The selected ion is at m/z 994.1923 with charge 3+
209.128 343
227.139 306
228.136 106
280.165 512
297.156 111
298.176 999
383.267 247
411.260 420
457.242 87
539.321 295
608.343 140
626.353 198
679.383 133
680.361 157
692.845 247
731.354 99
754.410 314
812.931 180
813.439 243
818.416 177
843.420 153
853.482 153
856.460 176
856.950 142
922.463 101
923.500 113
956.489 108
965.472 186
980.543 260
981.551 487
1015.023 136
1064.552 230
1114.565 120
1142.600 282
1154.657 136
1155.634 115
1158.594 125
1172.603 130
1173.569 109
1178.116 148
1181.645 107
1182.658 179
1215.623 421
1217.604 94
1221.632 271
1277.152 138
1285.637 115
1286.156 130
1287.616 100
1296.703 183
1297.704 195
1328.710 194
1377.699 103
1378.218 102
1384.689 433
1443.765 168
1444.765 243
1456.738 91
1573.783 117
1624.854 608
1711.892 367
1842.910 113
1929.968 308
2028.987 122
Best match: (+26)-ISALQSAGVVVSMSPAQLGTTIYKEFEK, strong
PTMs: an acetaldehyde adduct on the N-terminus
Error: -2.6 ppm
Bond coverage: 18 of 27
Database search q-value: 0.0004
Protein: Succinate--CoA ligase [ADP/GDP-forming] subunit alpha, mitochondrial (Suclg1, Q9WUM5)
Protein's organism: Mus musculus
Fragment annotation:
ion	m/z
b3	298.18
y14	1624.85
b3-18	280.17
y10	1215.62
b4	411.26
y15	1711.89
b2-18	209.13
b8	754.41
y17	1929.97
b2	227.14
b5	539.32
y21^2	1142.60
y23^2	1221.63
a4	383.27
y14^2+i	813.44
y19^2	1064.55
b6	626.35
y11	1328.71
y17^2	965.47
y14^2	812.93
y15^2	856.46
y5	680.36
b9	853.48
y6	843.42
y22^2	1178.12
b6-18	608.34
y24-17^2	1277.15
y18^2	1015.02
b7-18	679.38
y9	1158.59
y16	1842.91
internal PAQ	297.16
y17-18^2	956.49
internal AGV	228.14

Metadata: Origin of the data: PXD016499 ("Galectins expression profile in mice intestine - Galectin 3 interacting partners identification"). Sample organism: Mus musculus. Digestion protease: trypsin. Method used for fragmentation: HCD.